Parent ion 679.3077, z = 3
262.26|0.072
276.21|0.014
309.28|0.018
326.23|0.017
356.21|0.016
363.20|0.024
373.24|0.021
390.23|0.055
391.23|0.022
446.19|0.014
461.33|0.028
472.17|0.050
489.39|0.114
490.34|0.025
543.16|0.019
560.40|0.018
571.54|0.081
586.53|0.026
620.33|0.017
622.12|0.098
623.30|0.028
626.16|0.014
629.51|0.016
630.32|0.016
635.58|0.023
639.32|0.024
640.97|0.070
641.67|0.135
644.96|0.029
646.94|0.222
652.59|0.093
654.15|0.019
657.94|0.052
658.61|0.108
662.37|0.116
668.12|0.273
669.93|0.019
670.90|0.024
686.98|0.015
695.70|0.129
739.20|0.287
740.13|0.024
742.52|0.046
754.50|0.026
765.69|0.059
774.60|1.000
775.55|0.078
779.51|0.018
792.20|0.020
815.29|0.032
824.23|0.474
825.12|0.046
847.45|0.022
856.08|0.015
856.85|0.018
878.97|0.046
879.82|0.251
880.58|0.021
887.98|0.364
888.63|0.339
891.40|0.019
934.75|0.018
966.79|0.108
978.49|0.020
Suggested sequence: NM(+15.99)QVASFTYSHMM(+15.99)SLTR (prob. 0.85); else NM(+15.99)QVASFTYSHM(+15.99)MSLTR (prob. 0.10)
These differ only in where the modification sits.
Mods: oxidation on M2 and oxidation on M13; Calculated mass: 2034.8962 Da; Precursor error: +2.5 ppm; Explained intensity: 53%; Measured neutral mass: 2034.901 Da; Order taken from the database: N1-M2, Y9-H11, M12-R17
Identified fragments for the leading candidate: {"y6": 754.50, "y9 2+": 571.54, "y10 2+": 622.12, "y11 2+": 695.70, "y12 2+": 739.20, "y13 2+": 774.60, "y14 2+": 824.23, "y15 2+": 887.98, "b2": 262.26, "b3": 390.23, "b4": 489.39, "b3-NH3": 373.24, "a4": 461.33, "y16 3+ or b11 2+": 641.67, "b4 isotope": 490.34}

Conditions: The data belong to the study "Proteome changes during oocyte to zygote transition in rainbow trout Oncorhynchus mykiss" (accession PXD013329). Sample origin: Oncorhynchus mykiss. Recorded for this sample: material: egg; extract: 1% SDS lysate, in-gel trypsin digest. The digesting enzyme was trypsin. Run on LTQ Orbitrap Elite, fragmented with CID. Expect fragment mass errors of up to 0.5 m/z.